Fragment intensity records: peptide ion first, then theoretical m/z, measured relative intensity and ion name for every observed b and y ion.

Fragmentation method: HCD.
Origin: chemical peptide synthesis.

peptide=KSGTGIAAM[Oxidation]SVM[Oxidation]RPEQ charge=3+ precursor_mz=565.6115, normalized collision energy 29
147.08	192	y1
216.13	21	b2
272.66	12	b6^2
273.16	9	b3
276.12	14	y2
308.18	107	b7^2
338.66	26	y5^2
343.70	161	b8^2
373.17	141	y3
374.20	8	b4
388.19	68	y6^2
417.21	146	b9^2
431.22	68	b5
431.71	51	y7^2
460.73	61	b10^2
505.23	131	y8^2
510.26	6	b11^2
529.27	280	y4
540.74	51	y9^2
544.31	381	b6
576.26	16	y10^2
583.78	7	b12^2
615.35	506	b7
661.83	142	b13^2
676.31	999	y5
686.38	665	b8
710.36	15	b14^2
774.88	156	b15^2
775.38	329	y6
783.87	7	y15^2
833.42	107	b9
862.41	559	y7
920.45	130	b10
1009.44	68	y8
1019.52	19	b11
1080.48	22	y9
1151.52	10	y10

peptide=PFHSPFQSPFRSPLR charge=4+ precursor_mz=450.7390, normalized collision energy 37
175.12	933	y1
191.60	89	b3^2
235.11	118	b4^2
245.13	219	b2
382.19	384	b3
385.26	188	y3
388.23	234	y6^2
436.76	648	y7^2
469.22	413	b4
472.29	291	y4
480.27	850	y8^2
544.30	999	y9^2
617.84	291	y10^2
666.36	311	y11^2
709.88	199	y12^2

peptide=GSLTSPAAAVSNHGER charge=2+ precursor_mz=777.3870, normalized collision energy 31
145.06	12	b2
175.12	24	y1
258.14	35	b3
304.16	8	y2
359.19	79	b4
361.18	48	y3
435.21	10	y8^2
446.22	38	b5
470.73	47	y9^2
498.24	46	y4
506.25	25	y10^2
554.78	406	y11^2
598.29	134	y12^2
612.28	35	y5
614.31	7	b7
648.82	56	y13^2
685.35	9	b8
699.32	226	y6
705.36	18	y14^2
748.88	5	y15^2
756.39	7	b9
798.39	194	y7
869.42	267	y8
940.46	193	y9
1011.50	135	y10
1108.55	999	y11
1193.59	5	b13
1195.58	266	y12
1296.63	102	y13

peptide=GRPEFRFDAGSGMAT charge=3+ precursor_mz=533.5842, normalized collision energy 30
120.07	638	y1
191.10	150	y2
214.13	58	b2
372.20	13	b6^2
440.23	35	b4
503.25	165	b8^2
538.77	17	b9^2
567.28	36	b10^2
610.79	33	b11^2
639.30	709	b12^2
704.82	999	b13^2
740.34	489	b14^2
743.39	13	b6

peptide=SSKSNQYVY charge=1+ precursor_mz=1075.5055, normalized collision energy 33
175.07	43	b2
182.08	60	y1
281.15	53	y2
303.17	366	b3
390.20	489	b4
504.24	874	b5
572.27	53	y4
632.30	909	b6
795.36	999	b7
894.43	973	b8
901.44	265	y7
988.47	44	y8

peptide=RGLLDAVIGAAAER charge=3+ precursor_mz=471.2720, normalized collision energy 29
175.12	42	y1
223.62	7	y4^2
259.14	13	y5^2
278.17	11	b5^2
287.65	9	y6^2
304.16	21	y2
313.68	35	b6^2
327.21	6	b3
344.19	85	y7^2
363.22	44	b7^2
375.20	105	y3
419.76	24	b8^2
440.30	9	b4
446.24	181	y4
448.27	45	b9^2
483.79	7	b10^2
517.27	165	y5
543.30	6	y11^2
555.32	143	b5
574.29	999	y6
626.36	523	b6
687.38	311	y7
725.43	779	b7
786.45	9	y8
838.51	36	b8
895.54	35	b9
966.57	6	b10

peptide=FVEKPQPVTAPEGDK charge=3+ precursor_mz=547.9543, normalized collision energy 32
147.11	218	y1
247.14	381	b2
273.13	115	y5^2
319.16	191	y3
365.20	54	b6^2
376.19	103	b3
413.73	220	b7^2
457.23	173	y9^2
463.26	74	b8^2
504.28	48	b4
545.26	959	y5
569.79	330	y11^2
616.29	301	y6
633.84	155	y12^2
698.36	449	y13^2
717.34	999	y7
729.39	408	b6
747.89	213	y14^2
816.41	104	y8
913.46	496	y9
1138.57	178	y11